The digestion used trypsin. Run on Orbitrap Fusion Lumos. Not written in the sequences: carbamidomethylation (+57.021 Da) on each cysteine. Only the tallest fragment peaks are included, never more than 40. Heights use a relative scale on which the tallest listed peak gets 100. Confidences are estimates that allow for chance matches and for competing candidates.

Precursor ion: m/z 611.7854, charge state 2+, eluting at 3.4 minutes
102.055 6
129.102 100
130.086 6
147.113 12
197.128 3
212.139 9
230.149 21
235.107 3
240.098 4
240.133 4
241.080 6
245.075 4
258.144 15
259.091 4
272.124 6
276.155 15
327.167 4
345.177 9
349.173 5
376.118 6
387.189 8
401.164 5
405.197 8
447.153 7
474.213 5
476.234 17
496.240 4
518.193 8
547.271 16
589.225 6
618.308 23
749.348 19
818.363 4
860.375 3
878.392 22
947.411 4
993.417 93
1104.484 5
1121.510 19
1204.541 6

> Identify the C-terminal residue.
It is lysine (K).

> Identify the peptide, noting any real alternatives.
TKDEMAAAEEK
Conf.: 99%
Close rivals: none

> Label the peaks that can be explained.
| m/z | ion |
|---|---|
| 102.055 | E immonium |
| 129.102 | y1-H2O |
| 130.086 | y1-NH3 |
| 147.113 | y1 |
| 212.139 | b2-H2O |
| 230.149 | b2 |
| 241.080 | int. EE-H2O |
| 245.075 | int. DE |
| 258.144 | y2-H2O |
| 259.091 | int. EE |
| 272.124 | int. AAE |
| 276.155 | y2 |
| 327.167 | b3-H2O |
| 345.177 | b3 |
| 376.118 | int. DEM |
| 387.189 | y3-H2O |
| 401.164 | int. AAEE |
| 405.197 | y3 |
| 447.153 | int. DEMA |
| 474.213 | b4 |
| 476.234 | y4 |
| 547.271 | y5 |
| 618.308 | y6 |
| 749.348 | y7 |
| 818.363 | b8 |
| 860.375 | y8-H2O |
| 878.392 | y8 |
| 947.411 | b9 |
| 993.417 | y9 |
| 1104.484 | y10-NH3 |
| 1121.510 | y10 |